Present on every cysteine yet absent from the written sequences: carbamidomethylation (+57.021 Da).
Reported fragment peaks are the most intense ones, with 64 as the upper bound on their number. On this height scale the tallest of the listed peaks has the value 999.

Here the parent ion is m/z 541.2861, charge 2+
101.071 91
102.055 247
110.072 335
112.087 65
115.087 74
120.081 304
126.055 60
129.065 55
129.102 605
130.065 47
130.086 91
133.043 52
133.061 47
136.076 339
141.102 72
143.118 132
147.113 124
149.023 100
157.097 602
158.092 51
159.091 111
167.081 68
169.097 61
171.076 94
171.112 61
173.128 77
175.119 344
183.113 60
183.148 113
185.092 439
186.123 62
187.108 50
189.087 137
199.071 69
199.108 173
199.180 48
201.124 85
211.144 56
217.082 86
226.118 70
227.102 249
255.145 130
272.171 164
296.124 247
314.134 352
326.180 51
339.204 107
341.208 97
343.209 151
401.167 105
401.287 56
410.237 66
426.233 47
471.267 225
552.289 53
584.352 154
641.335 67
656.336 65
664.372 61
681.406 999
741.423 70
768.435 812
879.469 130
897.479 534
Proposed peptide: SPESPLQAPR 0.99
Modified residues: none | Explained intensity: 68% | Protein: Procollagen galactosyltransferase 1 (COLGALT1, Q8NBJ5) | Location: 44-53 | Organism: Homo sapiens | Order not fixed by the main ion series: S1-P2
Peaks accounted for:
101.071 91 = imm Q
102.055 247 = imm E
110.072 335 = n/a
112.087 65 = imm R-NH3
115.087 74 = n/a
120.081 304 = n/a
126.055 60 = n/a
129.065 55 = n/a
129.102 605 = n/a
130.065 47 = n/a
130.086 91 = n/a
133.043 52 = n/a
133.061 47 = n/a
136.076 339 = n/a
141.102 72 = internal-AP-CO
143.118 132 = n/a
147.113 124 = n/a
149.023 100 = n/a
157.097 602 = a2
158.092 51 = y1-NH3
159.091 111 = n/a
167.081 68 = b2-H2O
169.097 61 = internal-AP
171.076 94 = n/a
171.112 61 = n/a
173.128 77 = n/a
175.119 344 = y1
183.113 60 = n/a
183.148 113 = internal-PL-CO
185.092 439 = b2
186.123 62 = n/a
187.108 50 = n/a
189.087 137 = internal-ES-CO
199.071 69 = internal-ES-H2O
199.108 173 = internal-PE-CO
199.180 48 = n/a
201.124 85 = n/a
211.144 56 = internal-PL
217.082 86 = internal-ES
226.118 70 = n/a
227.102 249 = internal-PE
255.145 130 = y2-NH3
272.171 164 = y2
296.124 247 = b3-H2O
314.134 352 = b3
326.180 51 = y3-NH3
339.204 107 = internal-PLQ
341.208 97 = y6^2
343.209 151 = y3
401.167 105 = b4
401.287 56 = n/a
410.237 66 = internal-PLQA
426.233 47 = internal-SPLQ
471.267 225 = y4
552.289 53 = n/a
584.352 154 = y5
641.335 67 = n/a
656.336 65 = n/a
664.372 61 = y6-NH3
681.406 999 = y6
741.423 70 = n/a
768.435 812 = y7
879.469 130 = y8-H2O
897.479 534 = y8

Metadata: The sample material stems from Homo sapiens. Conditions of this sample: strain: HUVEC (primary human umbilical vein endothelial cells); material: endothelial cells; treatment: interleukin 1-beta; extract: nuclear protein fraction; method: label-free DDA, Q Exactive. These are HCD spectra.